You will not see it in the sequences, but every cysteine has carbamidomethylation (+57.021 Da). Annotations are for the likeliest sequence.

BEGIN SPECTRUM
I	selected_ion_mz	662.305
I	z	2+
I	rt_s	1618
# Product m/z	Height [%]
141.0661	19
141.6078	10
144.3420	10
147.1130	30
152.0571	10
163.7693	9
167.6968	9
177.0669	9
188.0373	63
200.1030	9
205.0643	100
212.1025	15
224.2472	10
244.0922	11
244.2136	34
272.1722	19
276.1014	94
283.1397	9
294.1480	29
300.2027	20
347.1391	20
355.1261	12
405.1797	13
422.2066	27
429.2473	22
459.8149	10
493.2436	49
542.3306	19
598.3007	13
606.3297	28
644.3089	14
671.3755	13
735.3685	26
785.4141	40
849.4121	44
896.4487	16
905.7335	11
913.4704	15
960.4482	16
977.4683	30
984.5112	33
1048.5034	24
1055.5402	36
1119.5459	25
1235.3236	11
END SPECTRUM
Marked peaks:
147.1130,y1
294.1480,y2
422.2066,y3
493.2436,y4
606.3297,y5
735.3685,y6
849.4121,y7
977.4683,y8
1048.5034,y9
1119.5459,y10
205.0643,b2
276.1014,b3
347.1391,b4
405.1797,y3-NH3
429.2473,y4-CH4SO
542.3306,y5-CH4SO
671.3755,y6-CH4SO
785.4141,y7-CH4SO
913.4704,y8-CH4SO
960.4482,y8-NH3
984.5112,y9-CH4SO
141.0661,b2-CH4SO
212.1025,b3-CH4SO
283.1397,b4-CH4SO
177.0669,a2
200.1030,int AQ
244.0922,int NE
Interpretation: GM[Oxidation]AAQNELAQM[Oxidation]K
Certainty: secure
Close rivals: none in contention
Mods: oxidation on M2 and oxidation on M11 | Chemical formula: C52H90N16O20S2 | Calculated mass: 1322.5959 Da | Share of listed intensity explained: 71% | Bond coverage: 10 of 11 | Protein match: Calcium-regulated actin-bundling protein C-terminal domain-containing protein (EHI_103860, C4LVM8) | Residues: 160-171 | Residues the ladder does not order: G1-M2

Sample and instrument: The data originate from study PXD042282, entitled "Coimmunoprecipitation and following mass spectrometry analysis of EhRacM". Biological source: Entamoeba histolytica HM-1:IMSS. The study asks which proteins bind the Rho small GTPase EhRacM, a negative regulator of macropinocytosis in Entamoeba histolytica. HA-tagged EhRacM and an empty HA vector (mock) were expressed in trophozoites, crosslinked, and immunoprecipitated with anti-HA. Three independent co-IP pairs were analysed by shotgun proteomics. The sample: strain: HM-1:IMSS; material: trophozoites; genotype: empty vector (pEhEx-HA mock); treatment: DSP crosslinking; medium: BIS medium; extract: anti-HA co-immunoprecipitation eluate. The proteins had been digested by trypsin. Source instrument: Orbitrap Fusion Lumos.